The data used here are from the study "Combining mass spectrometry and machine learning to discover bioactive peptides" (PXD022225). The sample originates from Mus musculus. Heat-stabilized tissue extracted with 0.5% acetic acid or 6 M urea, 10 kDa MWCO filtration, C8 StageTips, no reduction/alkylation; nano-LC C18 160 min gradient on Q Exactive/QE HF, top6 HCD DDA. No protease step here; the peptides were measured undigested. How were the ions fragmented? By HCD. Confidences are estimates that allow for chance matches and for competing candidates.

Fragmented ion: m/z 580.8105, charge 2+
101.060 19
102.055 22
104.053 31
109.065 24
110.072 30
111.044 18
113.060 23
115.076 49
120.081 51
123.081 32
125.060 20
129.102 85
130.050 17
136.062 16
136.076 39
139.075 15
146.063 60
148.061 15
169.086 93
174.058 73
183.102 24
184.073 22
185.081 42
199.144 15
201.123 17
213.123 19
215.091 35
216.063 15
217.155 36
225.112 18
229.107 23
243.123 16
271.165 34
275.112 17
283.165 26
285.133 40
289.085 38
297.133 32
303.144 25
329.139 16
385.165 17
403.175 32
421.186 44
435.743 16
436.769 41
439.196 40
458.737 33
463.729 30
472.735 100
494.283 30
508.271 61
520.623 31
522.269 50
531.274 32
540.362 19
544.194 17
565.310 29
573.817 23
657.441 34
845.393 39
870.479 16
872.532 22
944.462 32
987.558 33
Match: (+42.01)-MDSQGRKVVV
ID confidence: confident, 99%
Modified residues: acetylation on the N-terminus; Monoisotopic mass: 1159.6019 Da; Precursor error: +3.9 ppm; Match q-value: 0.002; Measured neutral mass: 1159.606 Da; Order not shown by the fragments: S3-Q4, G5-K7
Interpreted peaks: 217.155: y2 | 657.441: y6 | 872.532: y8 | 436.769: y8(2+) | 987.558: y9 | 494.283: y9(2+) | 174.058: b1 | 289.085: b2 | 845.393: b7 | 944.462: b8 | 472.735: b8(2+) | 522.269: b9(2+) | 199.144: y2-18 | 463.729: b8-18(2+) | 146.063: a1 | 104.053: M immonium